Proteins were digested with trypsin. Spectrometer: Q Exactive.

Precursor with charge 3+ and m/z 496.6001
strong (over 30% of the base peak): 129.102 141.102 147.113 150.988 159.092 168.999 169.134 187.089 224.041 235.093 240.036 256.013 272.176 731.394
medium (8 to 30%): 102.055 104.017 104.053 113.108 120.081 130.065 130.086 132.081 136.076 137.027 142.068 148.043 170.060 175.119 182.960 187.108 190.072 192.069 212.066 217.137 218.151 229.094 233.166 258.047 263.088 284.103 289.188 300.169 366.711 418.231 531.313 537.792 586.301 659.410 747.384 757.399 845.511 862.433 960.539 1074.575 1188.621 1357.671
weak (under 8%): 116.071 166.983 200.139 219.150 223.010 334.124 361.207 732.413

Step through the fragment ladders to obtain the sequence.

The precursor at m/z 496.6001, charge 3+, has a neutral mass of 1486.778 Da.

y ladder, read from the C-terminal end, beginning with water plus a proton (19.018):
y1 147.113: +128.095 = K
y2 218.151: +71.038 = A
y3 289.188: +71.037 = A
y4 418.231: +129.043 = E
y5 531.313: +113.082 = L/I
y6 659.410: +128.097 = K
y8 845.511: +186.101 = a mass that would fit S + V
y9 960.539: +115.028 = D
y10 1074.575: +114.036 = N
y11 1188.621: +114.046 = N
From the end of the y ladder to the whole peptide (MH+): 299.16 = a mass that would fit L/I + W

These singly charged ions give only part of the sequence: <299.16>NND<186.101>KLEAAK. Any L could be I.

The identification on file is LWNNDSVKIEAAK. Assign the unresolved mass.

LW weighs 299.163, for the gap of 299.16.
SV weighs 186.100, for the gap of 186.101.
The peptide's calculated mass is 1486.778 Da.

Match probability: 99%
Annotation:
102.055 → immonium E
129.102 → y_1-H2O
130.086 → y_1-NH3
147.113 → y_1
159.092 → immonium W
200.139 → y_2-H2O
218.151 → y_2
272.176 → a_2
289.188 → y_3
300.169 → b_2
418.231 → y_4
531.313 → y_5
537.792 → y_10++
586.301 → y_11-NH3++
659.410 → y_6
845.511 → y_8
960.539 → y_9
1074.575 → y_10
1188.621 → y_11
1357.671 → y_12-NH3